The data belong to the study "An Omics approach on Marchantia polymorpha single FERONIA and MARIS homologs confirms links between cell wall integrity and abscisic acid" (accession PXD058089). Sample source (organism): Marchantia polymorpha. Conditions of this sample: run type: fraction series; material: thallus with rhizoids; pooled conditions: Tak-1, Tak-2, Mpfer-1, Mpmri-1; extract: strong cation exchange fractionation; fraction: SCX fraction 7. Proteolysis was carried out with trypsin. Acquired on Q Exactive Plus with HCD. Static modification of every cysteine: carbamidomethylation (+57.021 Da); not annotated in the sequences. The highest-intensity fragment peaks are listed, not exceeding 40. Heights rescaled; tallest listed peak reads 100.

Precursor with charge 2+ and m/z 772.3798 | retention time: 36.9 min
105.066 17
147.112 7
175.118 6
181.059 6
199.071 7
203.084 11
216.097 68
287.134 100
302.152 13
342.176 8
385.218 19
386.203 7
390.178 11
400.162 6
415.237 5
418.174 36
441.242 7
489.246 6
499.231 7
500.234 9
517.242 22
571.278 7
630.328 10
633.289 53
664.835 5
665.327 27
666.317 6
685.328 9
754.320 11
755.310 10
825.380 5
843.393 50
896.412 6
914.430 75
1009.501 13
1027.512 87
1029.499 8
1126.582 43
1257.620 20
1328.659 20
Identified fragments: 147.112: y1 +K | 385.218: y3 +HT | 571.278: y5 +AD | 685.328: y6 +N | 843.393: y8 +AS | 914.430: y9 +A | 1027.512: y10 +L | 1126.582: y11 +V | 1257.620: y12 +M | 1328.659: y13 +A | 664.835: y13^2+ | 216.097: b2 +SQ | 287.134: b3 +A | 418.174: b4 +M | 517.242: b5 +V | 630.328: b6 +L | 825.380: y8-H2O | 896.412: y9-H2O | 1009.501: y10-H2O | 199.071: b2-NH3 | 400.162: b4-H2O | 499.231: b5-H2O | 390.178: a4 | 489.246: a5 | 203.084: int. AM | 302.152: int. AMV | 415.237: int. AMVL
Shortlist: {"SQAMVLAASNADHTK": 0.99}
Elemental formula: C63H106N20O23S
Monoisotopic mass: 1542.7460 Da
Mass error: -0.6 ppm
Bond coverage: 10 of 14
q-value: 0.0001